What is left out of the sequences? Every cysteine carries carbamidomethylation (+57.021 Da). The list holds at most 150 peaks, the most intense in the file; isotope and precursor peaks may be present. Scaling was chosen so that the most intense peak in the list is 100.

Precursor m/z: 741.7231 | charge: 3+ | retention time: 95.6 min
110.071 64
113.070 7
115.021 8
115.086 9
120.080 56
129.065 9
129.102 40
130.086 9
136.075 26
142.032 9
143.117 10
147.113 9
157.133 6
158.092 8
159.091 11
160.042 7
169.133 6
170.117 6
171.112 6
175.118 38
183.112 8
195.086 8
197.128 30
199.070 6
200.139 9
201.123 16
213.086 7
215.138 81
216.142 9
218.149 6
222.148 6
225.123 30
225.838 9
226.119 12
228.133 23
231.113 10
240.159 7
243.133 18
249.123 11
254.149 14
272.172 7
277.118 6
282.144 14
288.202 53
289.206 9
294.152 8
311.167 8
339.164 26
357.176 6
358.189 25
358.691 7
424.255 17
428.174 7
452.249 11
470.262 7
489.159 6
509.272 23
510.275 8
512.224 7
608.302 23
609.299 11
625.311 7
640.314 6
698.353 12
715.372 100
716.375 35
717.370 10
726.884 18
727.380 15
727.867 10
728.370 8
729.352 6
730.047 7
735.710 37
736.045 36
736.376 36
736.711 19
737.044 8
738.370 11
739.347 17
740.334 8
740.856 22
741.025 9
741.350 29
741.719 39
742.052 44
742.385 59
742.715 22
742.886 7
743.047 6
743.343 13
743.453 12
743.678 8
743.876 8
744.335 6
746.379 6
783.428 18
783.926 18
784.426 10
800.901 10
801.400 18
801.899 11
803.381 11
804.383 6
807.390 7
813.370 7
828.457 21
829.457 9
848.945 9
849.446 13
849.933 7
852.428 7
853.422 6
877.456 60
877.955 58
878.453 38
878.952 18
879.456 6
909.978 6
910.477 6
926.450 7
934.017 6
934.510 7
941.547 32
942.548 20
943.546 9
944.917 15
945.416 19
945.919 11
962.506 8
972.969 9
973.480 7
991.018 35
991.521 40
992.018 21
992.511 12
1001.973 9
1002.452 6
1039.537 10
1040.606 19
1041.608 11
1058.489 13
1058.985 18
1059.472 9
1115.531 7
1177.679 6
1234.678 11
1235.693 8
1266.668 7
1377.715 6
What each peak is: y1 at 175.12, y2 at 288.20, y6 at 715.37, y6++ at 358.19, y7 at 828.46, y8 at 941.55, y9 at 1040.61, y11 at 1234.68, y13++ at 726.88, y14++ at 783.43, y15++ at 848.95, y16++ at 877.46, y18++ at 962.51, y19++ at 991.02, b2 at 243.13, b4 at 357.18, b5 at 470.26, b14++ at 698.35, y1-NH3 at 158.09, b2-H2O at 225.12, b3-H2O at 282.14, b4-H2O at 339.16, b5-H2O at 452.25, b6-H2O at 509.27, b7-H2O at 640.31, a2 at 215.14, parent+++ at 741.72, internal LG-CO at 143.12, internal LG at 171.11, internal LS-H2O at 183.11, internal GH at 195.09, internal LS at 201.12, internal PQ at 226.12, internal LGG at 228.13, internal PQSD at 428.17, imm H at 110.07, a2 iso1 at 216.14, y2 iso1 at 289.21, y6++ iso1 at 358.69, b6-H2O iso1 at 510.28, y6 iso1 at 716.38, y13++ iso1 at 727.38, parent+++ iso1 at 742.05, parent+++ iso2 at 742.39, parent+++ iso3 at 742.72, y14++ iso1 at 783.93, y14++ iso2 at 784.43, y7 iso1 at 829.46, y15++ iso1 at 849.45, y16++ iso1 at 877.96, y16++ iso2 at 878.45, y16++ iso3 at 878.95, y8 iso1 at 942.55, y8 iso2 at 943.55, y19++ iso1 at 991.52, y19++ iso2 at 992.02, y9 iso1 at 1041.61
What it could be:
- ELGGLGMLSMGHVLIPQSDLR: almost certain
Modified residues: none; Molecular formula: C96H163N27O29S2; Share of listed intensity explained: 56%; Cleavages seen: 14 of 20; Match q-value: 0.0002; Protein match: Pre-mRNA-processing-splicing factor 8 (PRPF8, Q6P2Q9); Neutral mass: 2222.147 Da

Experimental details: The sample was taken from Homo sapiens. Sample conditions: strain: Expi293F; material: purified recombinant PBAF complex bound to acetylated nucleosome; treatment: DSS cross-linking with ADP-BeF3. For digestion, trypsin was used. Setup: Q Exactive, HCD.